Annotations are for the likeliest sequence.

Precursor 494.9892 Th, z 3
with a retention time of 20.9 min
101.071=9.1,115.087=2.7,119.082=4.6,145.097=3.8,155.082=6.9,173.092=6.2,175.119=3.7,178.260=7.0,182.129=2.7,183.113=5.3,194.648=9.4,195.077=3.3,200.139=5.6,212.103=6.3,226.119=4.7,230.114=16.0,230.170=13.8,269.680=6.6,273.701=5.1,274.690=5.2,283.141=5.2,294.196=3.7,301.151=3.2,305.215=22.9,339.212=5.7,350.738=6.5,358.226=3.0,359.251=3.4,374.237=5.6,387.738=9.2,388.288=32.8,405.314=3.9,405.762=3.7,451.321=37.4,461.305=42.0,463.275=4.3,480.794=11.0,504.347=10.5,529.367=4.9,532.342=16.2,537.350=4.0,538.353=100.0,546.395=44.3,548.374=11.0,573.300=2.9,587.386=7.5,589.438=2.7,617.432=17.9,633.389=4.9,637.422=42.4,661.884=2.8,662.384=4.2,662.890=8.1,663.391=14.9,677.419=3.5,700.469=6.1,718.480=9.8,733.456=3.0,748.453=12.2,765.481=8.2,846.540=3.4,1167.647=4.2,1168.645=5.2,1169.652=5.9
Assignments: {"101.071": "immonium Q", "145.097": "internal AT-CO", "155.082": "internal AT-H2O", "173.092": "internal AT", "212.103": "internal TQ-H2O", "230.114": "internal TQ", "269.680": "y2++", "273.701": "b2++", "283.141": "internal ATQ-H2O", "301.151": "internal ATQ", "305.215": "intact tag", "350.738": "b4-H2O++", "374.237": "y4-H2O++", "451.321": "y1", "504.347": "internal K(+304.21)A", "529.367": "b2-NH3", "538.353": "y2", "546.395": "b2", "589.438": "a3", "617.432": "b3", "637.422": "y3", "700.469": "b4-H2O", "718.480": "b4", "733.456": "internal K(+304.21)ATQ", "748.453": "y4-NH3", "765.481": "y4", "846.540": "b5"}
Proposed peptide: LK(+304.21)ATQVSK(+304.21)
P(correct): 99%
Alternatives: none found
Chemical formula: C54[13C]14H121N13[15N]4O18 | Calculated monoisotopic mass: 1481.9427 Da | Share of listed intensity explained: 59% | Bond coverage: 6 of 7 | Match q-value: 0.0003 | Order not fixed by the main ion series: L1-K2

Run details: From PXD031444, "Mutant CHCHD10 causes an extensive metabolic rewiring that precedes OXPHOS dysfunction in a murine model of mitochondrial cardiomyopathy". The biological source of the sample is Mus musculus. Sample details: material: heart. The digesting enzyme was trypsin. Tandem mass spectra were obtained on Orbitrap Fusion Lumos by means of HCD fragmentation.